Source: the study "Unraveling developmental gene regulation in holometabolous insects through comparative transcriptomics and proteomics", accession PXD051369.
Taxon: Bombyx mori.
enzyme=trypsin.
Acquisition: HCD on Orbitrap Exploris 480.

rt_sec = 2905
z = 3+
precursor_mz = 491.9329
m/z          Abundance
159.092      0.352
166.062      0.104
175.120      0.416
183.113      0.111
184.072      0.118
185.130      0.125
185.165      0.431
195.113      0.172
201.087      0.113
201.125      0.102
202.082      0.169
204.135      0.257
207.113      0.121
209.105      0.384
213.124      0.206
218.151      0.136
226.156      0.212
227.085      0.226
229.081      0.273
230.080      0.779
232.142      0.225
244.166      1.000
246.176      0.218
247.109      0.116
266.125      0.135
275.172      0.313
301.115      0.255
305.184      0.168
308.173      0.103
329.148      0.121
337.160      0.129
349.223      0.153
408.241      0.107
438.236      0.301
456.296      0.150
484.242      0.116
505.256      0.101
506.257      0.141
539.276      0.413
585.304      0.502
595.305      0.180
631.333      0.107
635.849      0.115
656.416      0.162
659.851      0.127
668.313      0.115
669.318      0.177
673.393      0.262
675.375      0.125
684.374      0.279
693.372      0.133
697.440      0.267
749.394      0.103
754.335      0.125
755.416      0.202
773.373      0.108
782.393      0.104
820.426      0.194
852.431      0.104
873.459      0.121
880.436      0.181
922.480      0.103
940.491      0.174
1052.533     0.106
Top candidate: (ac)-LGAIHGAHADAISAK
How sure: probable, 85%
Calculated mass: 1472.7736 Da
Precursor error: +2.2 ppm
Share of listed intensity explained: 21%
Bond coverage: 7 of 14
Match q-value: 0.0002
Observed mass: 1472.777 Da
Fragment assignments: a2 = 185.13, b2-H2O = 195.11, y2-NH3 = 201.13, b2 = 213.12, y2 = 218.15, internal-HGA = 266.13, y3 = 305.18, internal-IHG = 308.17, b10-H2O^2 = 484.24, y11^2 = 539.28, b12^2 = 585.30, y13^2 = 631.33, y14^2 = 659.85, y7 = 675.38, y10-H2O = 922.48, y10 = 940.49